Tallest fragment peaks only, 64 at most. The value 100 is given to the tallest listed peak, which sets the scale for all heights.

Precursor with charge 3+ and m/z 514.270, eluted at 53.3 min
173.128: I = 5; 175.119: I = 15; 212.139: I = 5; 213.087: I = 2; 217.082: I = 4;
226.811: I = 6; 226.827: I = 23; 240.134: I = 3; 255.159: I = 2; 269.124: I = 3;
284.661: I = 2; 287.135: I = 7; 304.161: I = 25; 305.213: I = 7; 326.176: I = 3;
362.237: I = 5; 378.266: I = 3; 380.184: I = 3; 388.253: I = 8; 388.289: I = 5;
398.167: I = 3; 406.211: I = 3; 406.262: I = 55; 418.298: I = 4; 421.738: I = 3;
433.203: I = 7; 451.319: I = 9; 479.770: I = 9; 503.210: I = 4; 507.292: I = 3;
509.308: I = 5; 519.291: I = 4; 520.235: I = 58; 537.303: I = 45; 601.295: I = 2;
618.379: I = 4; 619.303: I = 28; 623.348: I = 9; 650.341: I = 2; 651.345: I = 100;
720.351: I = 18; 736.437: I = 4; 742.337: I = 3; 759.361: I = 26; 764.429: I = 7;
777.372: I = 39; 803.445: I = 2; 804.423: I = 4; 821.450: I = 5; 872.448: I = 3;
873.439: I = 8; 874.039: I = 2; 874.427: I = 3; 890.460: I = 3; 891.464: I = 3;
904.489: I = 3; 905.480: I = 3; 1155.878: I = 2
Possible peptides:
1) (+304.21)-TMNLGTVSEER [99%]
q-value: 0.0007; Precursor neutral mass: 1539.788 Da
Assigned peaks:
mz,ion
651.345,b3
520.235,y4
406.262,b1
537.303,b2
777.372,y7
619.303,y5
759.361,y7-H2O
304.161,y2
720.351,y6
175.119,y1
623.348,a3
305.213,tag ion
287.135,y2-NH3
764.429,b4
433.203,y3
509.308,a2
821.450,b5
519.291,b2-H2O
503.210,y4-NH3
804.423,b5-NH3
736.437,a4
217.082,int. SE
380.184,y7-H2O++
378.266,a1
872.448,y8-H2O
904.489,b6-H2O
891.464,y8 M+1
890.460,y8
803.445,b5-H2O
601.295,y5-H2O

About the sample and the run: The proteins underwent trypsin digestion. The experiment used Orbitrap Fusion Lumos as its mass spectrometer.